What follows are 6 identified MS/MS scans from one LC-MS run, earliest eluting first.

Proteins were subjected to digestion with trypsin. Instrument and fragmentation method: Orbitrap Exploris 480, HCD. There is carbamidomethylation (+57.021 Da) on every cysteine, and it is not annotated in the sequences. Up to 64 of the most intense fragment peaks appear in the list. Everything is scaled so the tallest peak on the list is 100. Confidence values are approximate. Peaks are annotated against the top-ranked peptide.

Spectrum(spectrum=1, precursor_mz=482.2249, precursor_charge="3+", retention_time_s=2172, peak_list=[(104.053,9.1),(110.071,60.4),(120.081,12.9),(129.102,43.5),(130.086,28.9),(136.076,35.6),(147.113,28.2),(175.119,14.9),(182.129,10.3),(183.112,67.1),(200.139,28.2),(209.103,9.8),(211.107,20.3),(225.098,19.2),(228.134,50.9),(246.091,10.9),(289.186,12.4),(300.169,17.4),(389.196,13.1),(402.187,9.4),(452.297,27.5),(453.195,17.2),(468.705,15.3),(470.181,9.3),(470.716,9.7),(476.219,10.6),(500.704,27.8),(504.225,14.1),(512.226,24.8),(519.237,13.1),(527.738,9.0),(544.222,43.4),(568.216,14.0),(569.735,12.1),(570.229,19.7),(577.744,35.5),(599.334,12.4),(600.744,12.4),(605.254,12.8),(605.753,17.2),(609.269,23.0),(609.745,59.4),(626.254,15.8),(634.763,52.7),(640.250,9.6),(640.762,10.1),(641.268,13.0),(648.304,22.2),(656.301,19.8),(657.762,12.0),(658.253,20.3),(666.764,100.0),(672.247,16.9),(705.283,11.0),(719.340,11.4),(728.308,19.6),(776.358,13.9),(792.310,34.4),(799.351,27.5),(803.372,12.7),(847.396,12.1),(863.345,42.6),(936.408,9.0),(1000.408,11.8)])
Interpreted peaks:
147.113 → y1 +K
289.186 → y3 +AA
519.237 → y5 +DD
656.301 → y6 +H
803.372 → y7 +F
402.187 → y7²⁺
470.716 → y8²⁺ +H
527.738 → y9²⁺ +N
609.269 → y10²⁺ +Y
228.134 → b2 +QV
129.102 → y1-H2O
130.086 → y1-NH3
211.107 → b2-NH3
512.226 → b8-H2O²⁺
569.735 → b9-H2O²⁺
570.229 → b9-NH3²⁺
605.254 → b10-H2O²⁺
605.753 → b10-NH3²⁺
641.268 → b11-NH3²⁺
200.139 → a2
476.219 → p-H2O³⁺
110.071 → imm H
120.081 → imm F
136.076 → imm Y
ID: QVYNHFHDDAAK
Probability: 0.98
Calculated mass: 1443.6531 Da
Cleavages seen: 8 of 11
Likely interfering peptide: RVPVM[Oxidation]AGAGSNNTR (3+), giving y1 175.119, b4 452.297, b5 599.334, y6 648.304, y7 719.340, y8 776.358, y9 847.396

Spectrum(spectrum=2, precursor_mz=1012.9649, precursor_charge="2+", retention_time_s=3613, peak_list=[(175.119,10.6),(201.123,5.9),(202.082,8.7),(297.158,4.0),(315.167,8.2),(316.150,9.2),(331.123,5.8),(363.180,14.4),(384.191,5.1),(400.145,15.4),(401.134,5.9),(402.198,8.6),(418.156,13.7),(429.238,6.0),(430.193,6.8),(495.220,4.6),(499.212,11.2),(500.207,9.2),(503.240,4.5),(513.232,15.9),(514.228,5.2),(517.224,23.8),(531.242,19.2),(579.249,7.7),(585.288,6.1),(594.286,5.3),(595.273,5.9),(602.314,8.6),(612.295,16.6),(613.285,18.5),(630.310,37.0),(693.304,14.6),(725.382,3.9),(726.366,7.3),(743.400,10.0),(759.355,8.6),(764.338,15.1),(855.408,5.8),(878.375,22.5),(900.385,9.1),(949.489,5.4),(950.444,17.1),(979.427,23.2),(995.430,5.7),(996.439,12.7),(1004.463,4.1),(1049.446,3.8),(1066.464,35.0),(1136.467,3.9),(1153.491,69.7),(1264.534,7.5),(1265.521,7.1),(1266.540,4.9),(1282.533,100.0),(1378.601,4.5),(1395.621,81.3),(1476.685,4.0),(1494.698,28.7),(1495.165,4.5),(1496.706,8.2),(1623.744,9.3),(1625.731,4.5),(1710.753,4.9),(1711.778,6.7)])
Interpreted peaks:
175.119 → y1 +R
363.180 → y3 +GM
579.249 → y5 +SE
693.304 → y6 +N
764.338 → y7 +A
878.375 → y8 +N
979.427 → y9 +T
1066.464 → y10 +S
1153.491 → y11 +S
1282.533 → y12 +E
1395.621 → y13 +I
1494.698 → y14 +V
1623.744 → y15 +E
1710.753 → y16 +S
201.123 → b2 +IS
315.167 → b3 +N
402.198 → b4 +S
531.242 → b5 +E
630.310 → b6 +V
743.400 → b7 +I
1049.446 → y10-NH3
1136.467 → y11-NH3
1264.534 → y12-H2O
1265.521 → y12-NH3
1378.601 → y13-NH3
1476.685 → y14-H2O
297.158 → b3-H2O
384.191 → b4-H2O
513.232 → b5-H2O
612.295 → b6-H2O
613.285 → b6-NH3
725.382 → b7-H2O
726.366 → b7-NH3
855.408 → b8-NH3
602.314 → a6
1004.463 → p-NH3²⁺
202.082 → int SN
316.150 → int SEV
331.123 → int NSE
418.156 → int SNSE
429.238 → int SEVI
430.193 → int NSEV
ID: ISNSEVIESSTNANSEGMR
Probability: 0.99
Calculated mass: 2023.9117 Da
Cleavages seen: 15 of 18

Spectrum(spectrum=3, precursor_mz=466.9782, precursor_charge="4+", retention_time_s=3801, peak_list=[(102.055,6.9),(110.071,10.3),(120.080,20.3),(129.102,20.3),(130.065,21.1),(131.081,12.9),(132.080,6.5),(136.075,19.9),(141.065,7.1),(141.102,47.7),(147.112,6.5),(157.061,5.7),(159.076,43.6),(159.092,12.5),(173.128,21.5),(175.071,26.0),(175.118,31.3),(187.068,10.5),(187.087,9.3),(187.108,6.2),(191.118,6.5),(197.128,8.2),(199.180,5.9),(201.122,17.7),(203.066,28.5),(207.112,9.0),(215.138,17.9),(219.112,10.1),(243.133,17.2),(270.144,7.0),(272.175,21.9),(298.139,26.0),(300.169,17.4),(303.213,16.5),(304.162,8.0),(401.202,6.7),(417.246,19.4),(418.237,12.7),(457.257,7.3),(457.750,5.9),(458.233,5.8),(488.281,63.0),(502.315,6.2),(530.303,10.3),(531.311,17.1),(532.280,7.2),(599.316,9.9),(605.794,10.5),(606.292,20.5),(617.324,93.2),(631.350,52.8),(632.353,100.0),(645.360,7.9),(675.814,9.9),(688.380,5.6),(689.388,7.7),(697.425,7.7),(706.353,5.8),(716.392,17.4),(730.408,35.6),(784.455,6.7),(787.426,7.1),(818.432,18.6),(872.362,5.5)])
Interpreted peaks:
175.118 → y1 +R
872.362 → y7
675.814 → y11²⁺
159.076 → b2 +AS
141.065 → b2-H2O
131.081 → a2
102.055 → imm E
110.071 → imm H
ID: ASGVTVEIVHAMHENDR
Probability: 0.90
Calculated mass: 1863.8897 Da
Cleavages seen: 4 of 16

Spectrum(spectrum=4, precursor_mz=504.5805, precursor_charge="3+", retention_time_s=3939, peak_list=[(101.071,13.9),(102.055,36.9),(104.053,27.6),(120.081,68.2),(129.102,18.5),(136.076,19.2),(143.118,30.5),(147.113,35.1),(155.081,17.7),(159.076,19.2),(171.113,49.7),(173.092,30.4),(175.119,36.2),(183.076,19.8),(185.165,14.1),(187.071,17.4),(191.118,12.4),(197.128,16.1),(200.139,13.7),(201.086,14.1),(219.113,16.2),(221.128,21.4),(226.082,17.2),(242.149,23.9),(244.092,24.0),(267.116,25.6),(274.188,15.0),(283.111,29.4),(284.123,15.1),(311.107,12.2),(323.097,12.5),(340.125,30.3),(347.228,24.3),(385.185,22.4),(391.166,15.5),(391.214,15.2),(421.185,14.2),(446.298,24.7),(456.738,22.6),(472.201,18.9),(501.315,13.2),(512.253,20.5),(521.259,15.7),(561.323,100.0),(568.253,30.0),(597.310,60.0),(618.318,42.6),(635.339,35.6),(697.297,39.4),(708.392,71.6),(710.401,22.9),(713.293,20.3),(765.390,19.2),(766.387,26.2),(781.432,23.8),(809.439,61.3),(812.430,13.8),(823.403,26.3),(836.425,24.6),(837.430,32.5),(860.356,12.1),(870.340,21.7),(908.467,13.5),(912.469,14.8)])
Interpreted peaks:
175.119 → y1 +R
274.188 → y2 +V
597.310 → y5 +GHE
710.401 → y6 +I
781.432 → y7 +A
391.214 → y7²⁺
912.469 → y8 +M
456.738 → y8²⁺
521.259 → y9²⁺ +E
244.092 → b2 +EN
512.253 → y9-H2O²⁺
226.082 → b2-H2O
340.125 → b3-H2O
713.293 → b6-H2O
102.055 → a1
242.149 → int AIG
104.053 → imm M
ID: ENNLEMAIGHEVR
Probability: 0.99
Calculated mass: 1510.7198 Da
Cleavages seen: 8 of 12
Likely interfering peptide: EATFDVTVK (2+), giving y1 147.113, b2 201.086, y3 347.228, y4 446.298, y5 561.323, y6 708.392, y7 809.439

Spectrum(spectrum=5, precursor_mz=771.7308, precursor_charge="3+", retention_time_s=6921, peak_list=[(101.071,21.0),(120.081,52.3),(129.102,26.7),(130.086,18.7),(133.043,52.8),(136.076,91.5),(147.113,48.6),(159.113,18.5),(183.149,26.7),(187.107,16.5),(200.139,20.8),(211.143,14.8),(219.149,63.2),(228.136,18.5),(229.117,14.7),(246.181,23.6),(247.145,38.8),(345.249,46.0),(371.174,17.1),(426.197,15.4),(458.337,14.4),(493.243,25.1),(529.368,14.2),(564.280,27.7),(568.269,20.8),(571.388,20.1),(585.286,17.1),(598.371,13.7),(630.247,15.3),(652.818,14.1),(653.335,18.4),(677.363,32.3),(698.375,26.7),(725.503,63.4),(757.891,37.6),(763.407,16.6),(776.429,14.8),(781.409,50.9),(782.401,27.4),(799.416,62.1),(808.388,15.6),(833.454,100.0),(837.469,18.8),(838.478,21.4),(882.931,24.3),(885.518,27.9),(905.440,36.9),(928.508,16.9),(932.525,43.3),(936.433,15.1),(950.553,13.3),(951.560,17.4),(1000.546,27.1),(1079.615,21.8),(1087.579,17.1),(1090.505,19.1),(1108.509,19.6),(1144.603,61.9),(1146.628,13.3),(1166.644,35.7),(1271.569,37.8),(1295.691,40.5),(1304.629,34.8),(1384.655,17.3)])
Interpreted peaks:
147.113 → y1 +K
246.181 → y2 +V
345.249 → y3 +V
458.337 → y4 +I
529.368 → y5 +A
885.518 → y8 +CPV
1000.546 → y9 +D
1087.579 → y10 +S
1144.603 → y11 +G
1304.629 → y12 +C
652.818 → y12²⁺
757.891 → y14²⁺ +PL
228.136 → b2 +QV
585.286 → b5 +VEE
698.375 → b6 +L
799.416 → b7 +T
129.102 → y1-H2O
130.086 → y1-NH3
568.269 → b5-NH3
781.409 → b7-H2O
782.401 → b7-NH3
101.071 → a1
200.139 → a2
371.174 → int PLC
133.043 → imm C(cam)
ID: QVVEELTPLCGSDCPVAIVVK
Probability: 0.99
Calculated mass: 2312.1756 Da
Cleavages seen: 14 of 20
Source protein: Precorrin-4 c(11)-methyltransferase (cobM, Q1M5B0)
Likely interfering peptide: SVVYKEEEGSYLVGVLAGMASK (3+), giving b2 187.107, y5 493.243, y6 564.280, y7 677.363, y8 776.429, y9 833.454, y10 932.525, b10 1108.509, b11 1271.569, b12 1384.655

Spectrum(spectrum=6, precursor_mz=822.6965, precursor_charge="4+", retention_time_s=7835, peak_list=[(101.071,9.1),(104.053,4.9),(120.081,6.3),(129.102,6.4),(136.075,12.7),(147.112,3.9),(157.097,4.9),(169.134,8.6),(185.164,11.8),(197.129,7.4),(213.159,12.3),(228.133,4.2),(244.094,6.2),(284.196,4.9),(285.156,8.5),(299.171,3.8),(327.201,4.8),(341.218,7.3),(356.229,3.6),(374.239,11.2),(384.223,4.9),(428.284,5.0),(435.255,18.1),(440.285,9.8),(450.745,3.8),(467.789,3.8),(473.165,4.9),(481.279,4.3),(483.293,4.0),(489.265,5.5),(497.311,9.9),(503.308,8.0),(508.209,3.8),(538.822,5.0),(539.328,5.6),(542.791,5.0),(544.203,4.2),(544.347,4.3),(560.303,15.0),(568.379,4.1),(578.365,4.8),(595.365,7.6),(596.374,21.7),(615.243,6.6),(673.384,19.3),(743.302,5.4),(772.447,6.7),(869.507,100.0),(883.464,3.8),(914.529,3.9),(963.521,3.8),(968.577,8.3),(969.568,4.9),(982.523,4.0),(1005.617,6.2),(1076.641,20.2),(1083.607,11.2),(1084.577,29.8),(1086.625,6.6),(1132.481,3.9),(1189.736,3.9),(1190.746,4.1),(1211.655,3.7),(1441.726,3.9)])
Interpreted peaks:
147.112 → y1 +K
374.239 → y4 +GGI
489.265 → y5 +D
560.303 → y6 +A
673.384 → y7 +I
772.447 → y8 +V
869.507 → y9 +P
435.255 → y9²⁺
968.577 → y10 +V
1083.607 → y11 +D
1211.655 → y12 +Q
213.159 → b2 +IV
284.196 → b3 +A
341.218 → b4 +G
440.285 → b5 +V
497.311 → b6 +G
596.374 → b7 +V
1005.617 → b11
1076.641 → b12 +A
1189.736 → b13 +I
129.102 → y1-H2O
356.229 → y4-H2O
578.365 → b7-H2O
185.164 → a2
568.379 → a7
157.097 → int GV
169.134 → int VP-CO
197.129 → int VP
228.133 → int VQ
244.094 → int DQ
285.156 → int AGVG
299.171 → int AVQ
327.201 → int VAGV
384.223 → int QLAA
473.165 → int NDQD
481.279 → int PQLAA
101.071 → imm Q
104.053 → imm M
1190.746 → b13 isotope
ID: IVAGVGVPQLAAIMSAVQAANDQDVPVIADGGIK
Probability: 0.99
Calculated mass: 3286.7595 Da
Cleavages seen: 19 of 33